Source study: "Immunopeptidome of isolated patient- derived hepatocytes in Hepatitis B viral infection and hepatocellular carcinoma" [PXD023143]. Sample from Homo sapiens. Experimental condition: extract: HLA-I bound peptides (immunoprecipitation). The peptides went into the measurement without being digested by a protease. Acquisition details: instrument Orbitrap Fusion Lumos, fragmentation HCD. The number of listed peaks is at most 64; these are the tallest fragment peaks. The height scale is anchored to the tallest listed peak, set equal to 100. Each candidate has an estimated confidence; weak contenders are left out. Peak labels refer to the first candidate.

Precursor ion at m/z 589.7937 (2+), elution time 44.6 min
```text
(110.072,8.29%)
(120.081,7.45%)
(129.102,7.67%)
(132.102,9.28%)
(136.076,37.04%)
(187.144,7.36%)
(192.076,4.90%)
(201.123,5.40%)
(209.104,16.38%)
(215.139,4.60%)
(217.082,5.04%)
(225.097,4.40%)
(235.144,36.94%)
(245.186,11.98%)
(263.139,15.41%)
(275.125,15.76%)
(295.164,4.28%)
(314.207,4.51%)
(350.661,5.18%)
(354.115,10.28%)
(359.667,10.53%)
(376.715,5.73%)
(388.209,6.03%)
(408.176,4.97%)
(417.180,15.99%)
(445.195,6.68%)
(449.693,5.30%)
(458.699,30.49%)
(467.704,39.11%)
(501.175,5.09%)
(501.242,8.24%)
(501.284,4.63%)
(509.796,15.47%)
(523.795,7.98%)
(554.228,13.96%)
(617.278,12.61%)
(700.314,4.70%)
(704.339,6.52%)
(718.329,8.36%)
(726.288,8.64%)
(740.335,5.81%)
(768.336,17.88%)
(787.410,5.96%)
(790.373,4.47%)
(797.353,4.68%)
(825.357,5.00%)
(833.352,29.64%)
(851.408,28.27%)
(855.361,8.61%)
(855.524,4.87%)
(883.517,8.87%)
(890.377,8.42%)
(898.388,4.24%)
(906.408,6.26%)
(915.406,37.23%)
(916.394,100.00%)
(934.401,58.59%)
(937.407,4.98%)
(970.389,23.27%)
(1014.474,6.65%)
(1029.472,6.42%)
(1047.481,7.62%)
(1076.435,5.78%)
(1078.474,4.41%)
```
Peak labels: 132.102 [y1 +L]; 245.186 [y2 +I]; 275.125 [b2 +HH]; 388.209 [b3 +I]; 617.278 [b5 +ND]; 718.329 [b6 +T]; 359.667 [b6++]; 833.352 [b7 +D]; 417.180 [b7++]; 934.401 [b8 +T]; 467.704 [b8++]; 1047.481 [b9 +I]; 700.314 [b6-H2O]; 350.661 [b6-H2O++]; 408.176 [b7-H2O++]; 916.394 [b8-H2O]; 458.699 [b8-H2O++]; 1029.472 [b9-H2O]; 906.408 [a8]; 187.144 [int(TI-CO)]; 215.139 [int(TI)]; 217.082 [int(DT)]; 110.072 [imm. H]
Sequence: HHINDTDTIL
Assignment confidence: 0.99
Modified residues: none; Precursor mass error: +0.1 ppm; Bonds covered: 7 of 9; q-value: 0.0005; Source protein: Neutral amino acid transporter 9 (SLC38A9, Q8NBW4); Species: Homo sapiens